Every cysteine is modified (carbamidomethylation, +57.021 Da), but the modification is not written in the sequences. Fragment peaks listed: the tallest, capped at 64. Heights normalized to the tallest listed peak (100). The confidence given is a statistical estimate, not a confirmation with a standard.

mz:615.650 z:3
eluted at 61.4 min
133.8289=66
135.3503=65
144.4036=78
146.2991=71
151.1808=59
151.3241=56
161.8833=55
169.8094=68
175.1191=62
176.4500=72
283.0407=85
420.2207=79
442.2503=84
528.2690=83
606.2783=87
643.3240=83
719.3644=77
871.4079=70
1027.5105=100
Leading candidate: RNWANTQVGVLADGTSR (prob. 90%)
Elemental formula: C77H125N27O26
Theoretical neutral mass: 1843.9289 Da
Intensity explained: 40%
Backbone bonds with an ion: 7 of 16
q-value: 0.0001
Taxon: Sparus aurata
Neutral mass: 1843.928 Da
Fragment annotation: y1+ 175.1191, y4+ 420.2207, y6+ 606.2783, y7+ 719.3644, b4+ 528.2690, b7+ 871.4079, b9+ 1027.5105

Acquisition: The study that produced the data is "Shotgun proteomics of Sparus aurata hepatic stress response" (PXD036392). Derived from Sparus aurata. Experimental condition: material: liver; trial: overcrowding; time: 54 days. Protein digestion was performed with trypsin. Instrument used: Q Exactive.